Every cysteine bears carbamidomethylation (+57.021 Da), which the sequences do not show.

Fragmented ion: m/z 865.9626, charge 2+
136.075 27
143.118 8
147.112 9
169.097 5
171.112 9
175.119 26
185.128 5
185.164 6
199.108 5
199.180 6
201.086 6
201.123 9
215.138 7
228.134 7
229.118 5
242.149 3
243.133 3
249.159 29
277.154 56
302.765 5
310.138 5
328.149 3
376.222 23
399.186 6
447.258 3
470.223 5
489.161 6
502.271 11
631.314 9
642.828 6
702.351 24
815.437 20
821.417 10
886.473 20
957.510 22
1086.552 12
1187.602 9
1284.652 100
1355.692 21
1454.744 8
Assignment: LYVAPTEAALAEAQQR - secure
Modified residues: none
Elemental formula: C76H123N21O25
Calculated mass: 1729.8999 Da
Bond coverage: 12 of 15
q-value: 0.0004
Matched peaks:
175.119 y(1)
502.271 y(4)
631.314 y(5)
702.351 y(6)
815.437 y(7)
886.473 y(8)
957.510 y(9)
1086.552 y(10)
1187.602 y(11)
1284.652 y(12)
642.828 y(12)++
1355.692 y(13)
1454.744 y(14)
277.154 b(2)
376.222 b(3)
447.258 b(4)
249.159 a(2)
143.118 internal VA-CO
169.097 internal AP
171.112 internal VA
185.128 internal AL
199.108 internal PT
201.086 internal EA
310.138 internal PTE-H2O
328.149 internal PTE
399.186 internal APTE
470.223 internal PTEAA
136.075 immonium Y

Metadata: Protease for the digest: trypsin. The spectra were recorded on Q Exactive.